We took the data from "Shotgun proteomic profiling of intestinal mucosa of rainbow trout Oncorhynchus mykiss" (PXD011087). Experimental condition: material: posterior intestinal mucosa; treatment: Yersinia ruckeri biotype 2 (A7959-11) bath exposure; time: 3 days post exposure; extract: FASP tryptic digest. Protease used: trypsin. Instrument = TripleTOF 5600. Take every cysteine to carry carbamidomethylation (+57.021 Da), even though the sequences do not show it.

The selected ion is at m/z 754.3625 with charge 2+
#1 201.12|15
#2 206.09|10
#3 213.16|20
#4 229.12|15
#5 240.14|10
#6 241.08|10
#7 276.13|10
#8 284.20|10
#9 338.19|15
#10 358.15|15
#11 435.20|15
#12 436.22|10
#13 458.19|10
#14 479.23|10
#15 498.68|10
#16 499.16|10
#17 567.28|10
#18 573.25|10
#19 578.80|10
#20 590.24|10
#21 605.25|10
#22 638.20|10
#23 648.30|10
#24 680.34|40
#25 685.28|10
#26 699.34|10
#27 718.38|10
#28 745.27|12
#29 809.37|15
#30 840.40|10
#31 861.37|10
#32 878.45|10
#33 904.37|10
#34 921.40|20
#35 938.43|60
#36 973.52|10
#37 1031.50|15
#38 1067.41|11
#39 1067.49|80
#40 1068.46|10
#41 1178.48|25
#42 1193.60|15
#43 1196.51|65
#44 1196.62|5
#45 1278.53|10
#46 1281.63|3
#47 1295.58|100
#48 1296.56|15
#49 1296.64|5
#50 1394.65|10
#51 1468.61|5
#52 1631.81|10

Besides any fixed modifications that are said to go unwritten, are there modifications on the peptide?
No, none to report.

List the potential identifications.
LVVEEEEEVNYR (confident)

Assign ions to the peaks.
internal VE-CO 201.12
b2 213.16
internal VE 229.12
y2 338.19
y3-NH3 435.20
y9-NH3++ 590.24
y10++ 648.30
y5 680.34
y6 809.37
y7-NH3 921.40
y7 938.43
y9-H2O 1178.48
y9 1196.51
y10-NH3 1278.53
y10 1295.58
y11 1394.65

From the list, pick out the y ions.
y2, y5, y6, y7, y9, y10 and y11.